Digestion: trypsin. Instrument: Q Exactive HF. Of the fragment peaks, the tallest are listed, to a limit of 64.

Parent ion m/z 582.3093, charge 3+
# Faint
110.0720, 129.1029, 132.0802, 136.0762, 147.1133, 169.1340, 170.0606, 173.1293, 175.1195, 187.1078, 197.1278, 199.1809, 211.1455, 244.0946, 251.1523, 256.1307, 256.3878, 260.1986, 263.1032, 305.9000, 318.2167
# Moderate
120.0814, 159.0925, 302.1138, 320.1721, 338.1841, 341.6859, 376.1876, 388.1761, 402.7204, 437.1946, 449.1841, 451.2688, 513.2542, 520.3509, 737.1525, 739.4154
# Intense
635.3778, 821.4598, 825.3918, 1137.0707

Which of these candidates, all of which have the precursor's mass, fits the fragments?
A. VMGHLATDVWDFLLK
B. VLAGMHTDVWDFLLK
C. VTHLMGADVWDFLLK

C

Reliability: high
Peak annotations:
110.07 → Imm-H
120.08 → Imm-F
129.10 → y1-H2O
147.11 → y1
159.09 → Imm-W
173.13 → a2
244.09 → internal-GAD
251.15 → internal-HL
260.20 → y2
263.10 → internal-DF
302.11 → internal-WD
320.17 → b6++
338.18 → b3
376.19 → internal-DFL
402.72 → y6-NH3++
449.18 → internal-WDF
451.27 → b4
520.35 → y4
635.38 → y5
821.46 → y6
825.39 → b8